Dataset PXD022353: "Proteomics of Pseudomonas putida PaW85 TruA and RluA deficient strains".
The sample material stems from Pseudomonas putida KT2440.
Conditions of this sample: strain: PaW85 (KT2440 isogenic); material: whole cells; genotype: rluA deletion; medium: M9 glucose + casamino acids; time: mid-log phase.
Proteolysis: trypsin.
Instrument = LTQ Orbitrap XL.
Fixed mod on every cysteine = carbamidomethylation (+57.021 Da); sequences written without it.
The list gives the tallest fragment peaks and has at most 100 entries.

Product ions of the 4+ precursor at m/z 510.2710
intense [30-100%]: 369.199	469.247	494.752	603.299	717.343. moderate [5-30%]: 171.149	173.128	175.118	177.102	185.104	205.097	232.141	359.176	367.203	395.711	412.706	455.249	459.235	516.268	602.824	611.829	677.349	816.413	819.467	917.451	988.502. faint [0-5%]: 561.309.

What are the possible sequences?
{"FGPQKHEIIATVNSFHGR": "99%"}

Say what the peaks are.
{"175.118": "y1", "177.102": "a2", "185.104": "y3 2+", "205.097": "b2", "232.141": "y2", "359.176": "y6 2+", "369.199": "y3", "412.706": "b7 2+", "459.235": "y8 2+", "469.247": "b8 2+", "494.752": "y9 2+", "516.268": "y4", "561.309": "b10 2+", "602.824": "b11-H2O 2+", "603.299": "y5", "611.829": "b11 2+", "677.349": "b6-H2O", "717.343": "y6", "816.413": "y7", "917.451": "y8", "988.502": "y9"}

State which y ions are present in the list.
y1, y2, y3, y4, y5, y6, y7, y8 and y9.

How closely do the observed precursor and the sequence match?
The expected m/z is 510.2709, making the error +0.2 ppm.

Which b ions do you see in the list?
b2, b7, b8, b10 and b11.